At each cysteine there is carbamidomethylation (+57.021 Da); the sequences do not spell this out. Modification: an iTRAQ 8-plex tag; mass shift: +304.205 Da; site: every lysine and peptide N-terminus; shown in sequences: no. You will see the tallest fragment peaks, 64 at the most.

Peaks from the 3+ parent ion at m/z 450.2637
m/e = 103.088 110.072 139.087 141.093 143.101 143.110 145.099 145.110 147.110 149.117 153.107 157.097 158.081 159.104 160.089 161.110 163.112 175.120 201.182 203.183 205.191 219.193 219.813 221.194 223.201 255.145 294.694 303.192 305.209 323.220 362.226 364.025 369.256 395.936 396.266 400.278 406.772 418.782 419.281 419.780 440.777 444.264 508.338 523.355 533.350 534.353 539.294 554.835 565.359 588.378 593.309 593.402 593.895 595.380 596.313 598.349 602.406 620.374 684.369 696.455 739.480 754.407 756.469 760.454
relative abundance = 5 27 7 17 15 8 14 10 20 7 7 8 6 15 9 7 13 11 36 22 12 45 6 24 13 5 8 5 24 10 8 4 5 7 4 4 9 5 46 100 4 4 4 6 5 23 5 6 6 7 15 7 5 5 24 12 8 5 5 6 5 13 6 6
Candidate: not identified
Precursor neutral mass: 1347.769 Da

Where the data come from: Origin (species): Penaeus vannamei. Experimental condition: material: hepatopancreas; treatment: white spot syndrome virus infection; time: 12 h post infection. Digestion protease: trypsin. Which instrument? Q Exactive HF.